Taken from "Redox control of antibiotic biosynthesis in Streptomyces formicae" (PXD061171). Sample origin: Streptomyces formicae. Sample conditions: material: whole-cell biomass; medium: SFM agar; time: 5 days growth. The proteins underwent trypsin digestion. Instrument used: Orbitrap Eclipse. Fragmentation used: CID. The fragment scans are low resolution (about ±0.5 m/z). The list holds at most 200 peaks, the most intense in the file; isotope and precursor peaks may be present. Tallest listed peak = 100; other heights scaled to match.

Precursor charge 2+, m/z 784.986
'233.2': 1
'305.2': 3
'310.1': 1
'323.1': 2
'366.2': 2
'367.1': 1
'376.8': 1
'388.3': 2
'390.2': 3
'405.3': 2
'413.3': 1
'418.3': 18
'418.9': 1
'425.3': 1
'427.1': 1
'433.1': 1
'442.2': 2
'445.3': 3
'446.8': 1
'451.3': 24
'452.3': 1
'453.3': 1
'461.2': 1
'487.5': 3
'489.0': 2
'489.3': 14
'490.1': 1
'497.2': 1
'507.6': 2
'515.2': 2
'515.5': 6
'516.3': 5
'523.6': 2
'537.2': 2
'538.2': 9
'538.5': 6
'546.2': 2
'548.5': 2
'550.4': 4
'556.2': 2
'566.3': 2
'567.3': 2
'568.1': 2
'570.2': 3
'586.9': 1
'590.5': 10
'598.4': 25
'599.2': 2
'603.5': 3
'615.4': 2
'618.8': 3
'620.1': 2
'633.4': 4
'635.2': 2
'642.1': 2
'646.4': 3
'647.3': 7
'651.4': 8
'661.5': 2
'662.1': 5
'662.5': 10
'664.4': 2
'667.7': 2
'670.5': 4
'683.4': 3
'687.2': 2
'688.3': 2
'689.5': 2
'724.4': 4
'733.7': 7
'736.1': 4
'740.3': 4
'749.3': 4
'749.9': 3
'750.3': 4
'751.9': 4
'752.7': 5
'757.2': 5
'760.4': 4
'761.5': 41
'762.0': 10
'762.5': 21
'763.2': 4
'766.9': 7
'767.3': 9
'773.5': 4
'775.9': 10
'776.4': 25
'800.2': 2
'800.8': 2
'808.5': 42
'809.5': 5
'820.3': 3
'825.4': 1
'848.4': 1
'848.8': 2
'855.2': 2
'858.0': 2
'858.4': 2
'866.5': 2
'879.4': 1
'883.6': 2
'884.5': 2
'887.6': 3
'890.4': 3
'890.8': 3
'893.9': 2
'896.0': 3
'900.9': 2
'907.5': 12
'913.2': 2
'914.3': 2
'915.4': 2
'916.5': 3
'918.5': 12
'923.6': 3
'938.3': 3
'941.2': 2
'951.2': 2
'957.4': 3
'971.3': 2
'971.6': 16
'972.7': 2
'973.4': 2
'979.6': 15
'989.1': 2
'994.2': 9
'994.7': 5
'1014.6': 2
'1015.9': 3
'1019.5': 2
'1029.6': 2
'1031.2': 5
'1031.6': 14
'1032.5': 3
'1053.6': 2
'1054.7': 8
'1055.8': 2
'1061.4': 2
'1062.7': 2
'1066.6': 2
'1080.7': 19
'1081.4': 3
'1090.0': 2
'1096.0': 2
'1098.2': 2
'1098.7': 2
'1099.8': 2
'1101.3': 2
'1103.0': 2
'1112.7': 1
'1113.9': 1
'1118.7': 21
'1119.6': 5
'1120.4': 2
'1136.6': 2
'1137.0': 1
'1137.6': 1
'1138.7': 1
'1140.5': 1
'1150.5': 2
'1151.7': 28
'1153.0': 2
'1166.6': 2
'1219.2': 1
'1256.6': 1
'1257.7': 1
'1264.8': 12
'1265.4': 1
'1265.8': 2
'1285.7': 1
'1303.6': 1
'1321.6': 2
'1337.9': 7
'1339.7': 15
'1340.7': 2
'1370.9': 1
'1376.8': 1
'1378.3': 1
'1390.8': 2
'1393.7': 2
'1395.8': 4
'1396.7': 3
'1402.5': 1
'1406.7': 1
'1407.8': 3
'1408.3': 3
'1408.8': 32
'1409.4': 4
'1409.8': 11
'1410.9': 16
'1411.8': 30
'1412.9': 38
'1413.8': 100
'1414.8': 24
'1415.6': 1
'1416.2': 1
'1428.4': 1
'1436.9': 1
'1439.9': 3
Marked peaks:
451.3  y_1
598.4  y_2
808.5  y_4
979.6  y_6
1080.7  y_7
1151.7  y_8
418.3  b_1
489.3  b_2
590.5  b_3
647.3  b_4
761.5  b_5
858.4  b_6
971.6  b_7
1118.7  b_8
775.9  p-H2O++
452.3  y_1 13C
490.1  b_2 13C
809.5  y_4 13C
972.7  b_7 13C
1119.6  b_8 13C
Plausible peptides:
1. (+304.21)-LATGNPIFK(+304.21)	99%
Modified residues: a TMTpro tag on the N-terminus and a TMTpro tag on K9; Chemical formula: C61[13C]14H123N13[15N]4O18; Monoisotopic mass: 1567.9583 Da; Intensity explained: 28%; Cleavages seen: 8 of 8; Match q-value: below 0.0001; Source protein: NADH-quinone oxidoreductase subunit D (nuoD, A0A291QDT1); Residues: 226-234; Protein's organism: Streptomyces formicae